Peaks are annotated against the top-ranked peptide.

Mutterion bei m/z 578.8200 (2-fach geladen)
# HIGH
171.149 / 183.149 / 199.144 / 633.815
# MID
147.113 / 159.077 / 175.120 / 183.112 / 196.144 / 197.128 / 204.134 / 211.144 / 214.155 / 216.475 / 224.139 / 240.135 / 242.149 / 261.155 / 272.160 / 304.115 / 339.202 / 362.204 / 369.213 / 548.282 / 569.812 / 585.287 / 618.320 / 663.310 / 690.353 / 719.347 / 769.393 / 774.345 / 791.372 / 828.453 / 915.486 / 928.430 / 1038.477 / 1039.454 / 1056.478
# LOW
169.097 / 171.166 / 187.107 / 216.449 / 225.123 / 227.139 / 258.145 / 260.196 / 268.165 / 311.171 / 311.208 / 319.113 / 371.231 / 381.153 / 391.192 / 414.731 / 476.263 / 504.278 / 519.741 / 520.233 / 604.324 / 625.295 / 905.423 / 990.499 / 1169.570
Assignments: 175.120 y1 | 214.155 a2 | 224.139 b2-H2O | 225.123 b2-NH3 | 242.149 b2 | 311.171 b3-H2O | 391.192 y3 | 414.731 y7(2+) | 504.278 y4 | 569.812 prec-H2O(2+) | 618.320 y5 | 828.453 y7 | 915.486 y8
Peptide matches:
#1 QLSPINLTDR	secure, 99%
Molecular formula: C49H85N15O17
Monoisotopic mass: 1155.6248 Da
Backbone bonds with an ion: 6 of 9
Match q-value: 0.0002
Source protein: RNA 3'-terminal phosphate cyclase (RTCA, Q2HJ88)
Taxon: Bos taurus
Neutral mass: 1155.625 Da

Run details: The specimen is from Bos taurus. Sample details: material: anterior pituitary; time: 21 weeks of age. Protein cleavage by trypsin. Precursors were fragmented using HCD; instrument: Q Exactive HF.